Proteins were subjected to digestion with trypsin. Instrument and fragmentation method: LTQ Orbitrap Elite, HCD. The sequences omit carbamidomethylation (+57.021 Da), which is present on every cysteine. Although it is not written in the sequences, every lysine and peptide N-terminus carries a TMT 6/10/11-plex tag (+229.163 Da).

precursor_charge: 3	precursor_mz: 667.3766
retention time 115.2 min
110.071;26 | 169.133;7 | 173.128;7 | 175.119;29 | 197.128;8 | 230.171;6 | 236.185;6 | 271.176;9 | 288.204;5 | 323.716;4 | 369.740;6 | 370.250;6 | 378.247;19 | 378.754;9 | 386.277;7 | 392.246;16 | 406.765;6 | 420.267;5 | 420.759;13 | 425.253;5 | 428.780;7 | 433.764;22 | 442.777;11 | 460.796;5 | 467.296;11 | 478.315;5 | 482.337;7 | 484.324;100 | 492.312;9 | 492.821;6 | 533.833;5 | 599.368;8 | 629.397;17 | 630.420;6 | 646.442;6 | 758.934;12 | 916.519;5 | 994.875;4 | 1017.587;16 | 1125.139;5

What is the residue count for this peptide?
15 residues in total.

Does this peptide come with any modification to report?
No, none to report.

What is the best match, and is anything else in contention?
1) RIFHTVTTTDDPVIR (very high)

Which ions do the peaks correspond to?
y1 = 175.119, y2 = 288.204, y4 = 484.324, y5 = 599.368, b1 = 386.277, b3 = 646.442, b3 2+ = 323.716, b4 2+ = 392.246, b5 2+ = 442.777, b6 2+ = 492.312, b11 2+ = 758.934, y2-NH3 = 271.176, y3-NH3 = 370.250, y4-NH3 = 467.296, b2-NH3 = 482.337, b3-NH3 = 629.397, b5-H2O 2+ = 433.764, b7-H2O 2+ = 533.833, internal PV-CO = 169.133, internal PV = 197.128, imm(H) = 110.071, intact tag = 230.171, b6 2+ 13C = 492.821